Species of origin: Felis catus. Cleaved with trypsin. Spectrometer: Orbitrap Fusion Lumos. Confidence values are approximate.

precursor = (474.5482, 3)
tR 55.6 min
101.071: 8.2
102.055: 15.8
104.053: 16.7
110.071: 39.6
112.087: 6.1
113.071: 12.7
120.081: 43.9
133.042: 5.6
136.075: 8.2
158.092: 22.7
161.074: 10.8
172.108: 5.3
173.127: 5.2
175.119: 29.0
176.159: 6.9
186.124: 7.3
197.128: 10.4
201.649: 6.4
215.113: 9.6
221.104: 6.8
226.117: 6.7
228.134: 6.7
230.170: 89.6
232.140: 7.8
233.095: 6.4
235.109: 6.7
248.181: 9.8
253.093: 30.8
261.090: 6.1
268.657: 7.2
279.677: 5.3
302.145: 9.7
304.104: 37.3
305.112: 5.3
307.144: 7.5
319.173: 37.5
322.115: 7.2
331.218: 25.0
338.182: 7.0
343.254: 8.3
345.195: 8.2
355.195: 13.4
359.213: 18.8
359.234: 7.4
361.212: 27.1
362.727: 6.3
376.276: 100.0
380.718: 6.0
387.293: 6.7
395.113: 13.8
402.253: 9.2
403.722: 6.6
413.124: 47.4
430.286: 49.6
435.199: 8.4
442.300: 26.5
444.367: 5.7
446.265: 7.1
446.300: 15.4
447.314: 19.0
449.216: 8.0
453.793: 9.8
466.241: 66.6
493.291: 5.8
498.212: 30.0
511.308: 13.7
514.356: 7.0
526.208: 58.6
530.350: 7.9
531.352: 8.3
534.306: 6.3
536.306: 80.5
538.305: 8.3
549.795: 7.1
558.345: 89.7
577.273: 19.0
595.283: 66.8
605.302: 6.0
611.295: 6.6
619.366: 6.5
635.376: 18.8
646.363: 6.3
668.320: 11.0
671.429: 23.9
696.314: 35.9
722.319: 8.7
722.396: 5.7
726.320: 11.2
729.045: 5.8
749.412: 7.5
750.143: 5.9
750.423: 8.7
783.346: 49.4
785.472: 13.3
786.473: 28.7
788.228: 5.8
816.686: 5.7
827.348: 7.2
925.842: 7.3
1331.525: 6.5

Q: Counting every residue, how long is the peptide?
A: 12 residues in total.

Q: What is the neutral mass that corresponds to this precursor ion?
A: The expression (m/z − 1.00728) × 3 evaluates to 1420.623 Da.

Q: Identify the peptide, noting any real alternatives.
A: HDC(+57.02)LLGMEFSGR
Estimated confidence: firm, 99%

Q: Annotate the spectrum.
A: y1+ (175.119) | y2+ (232.140) | y3+ (319.173) | y4+ (466.241) | y5+ (595.283) | y6+ (726.320) | y7+ (783.346) | b2+ (253.093) | b3+ (413.124) | b4+ (526.208) | b6+ (696.314) | b7+ (827.348) | y1-NH3+ (158.092) | y2-NH3+ (215.113) | y3-NH3+ (302.145) | y4-NH3+ (449.216) | y5-H2O+ (577.273) | b3-H2O+ (395.113) | a4+ (498.212) | a6+ (668.320) | immonium E (102.055) | immonium M (104.053) | immonium H (110.071) | immonium R-NH3 (112.087) | immonium F (120.081) | immonium C(cam) (133.042)